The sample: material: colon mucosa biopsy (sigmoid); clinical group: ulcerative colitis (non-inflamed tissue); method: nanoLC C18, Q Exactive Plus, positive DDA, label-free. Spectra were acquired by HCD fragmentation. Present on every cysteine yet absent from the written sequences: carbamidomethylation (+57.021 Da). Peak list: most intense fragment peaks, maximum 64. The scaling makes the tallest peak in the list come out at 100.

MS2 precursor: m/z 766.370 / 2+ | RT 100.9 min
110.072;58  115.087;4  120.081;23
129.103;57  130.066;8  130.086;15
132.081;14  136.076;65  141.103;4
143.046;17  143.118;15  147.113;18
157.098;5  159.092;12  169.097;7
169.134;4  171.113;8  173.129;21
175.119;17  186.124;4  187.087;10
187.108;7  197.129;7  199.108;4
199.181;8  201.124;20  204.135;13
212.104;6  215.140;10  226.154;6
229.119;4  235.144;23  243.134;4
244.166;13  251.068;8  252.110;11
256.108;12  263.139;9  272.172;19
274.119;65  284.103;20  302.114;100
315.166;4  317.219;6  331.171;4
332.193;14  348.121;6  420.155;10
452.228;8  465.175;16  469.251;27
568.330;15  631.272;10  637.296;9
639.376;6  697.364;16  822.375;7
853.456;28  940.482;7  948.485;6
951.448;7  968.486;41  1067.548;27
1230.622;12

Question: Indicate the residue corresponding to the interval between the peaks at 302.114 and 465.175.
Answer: Delta = 163.061; match: tyrosine (Y) (residue mass 163.063).

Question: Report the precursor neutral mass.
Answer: The expression (m/z − 1.00728) × 2 evaluates to 1530.725 Da.

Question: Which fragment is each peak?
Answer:
  147.113 y_1
  332.193 y_3
  469.251 y_4
  568.330 y_5
  697.364 y_6
  853.456 y_8
  968.486 y_9
  1067.548 y_10
  1230.622 y_11
  302.114 b_2
  465.175 b_3
  129.103 y_1-H2O
  130.086 y_1-NH3
  201.124 y_2-NH3
  315.166 y_3-NH3
  452.228 y_4-NH3
  951.448 y_9-NH3
  284.103 b_2-H2O
  274.119 a_2
  157.098 int GV
  229.119 int VE
  235.144 int YV-CO
  252.110 int HN
  263.139 int YV
  110.072 imm. H
  136.076 imm. Y
  159.092 imm. W

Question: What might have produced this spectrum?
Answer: N[Deamidated]WYVDGVEVHNAK - 90%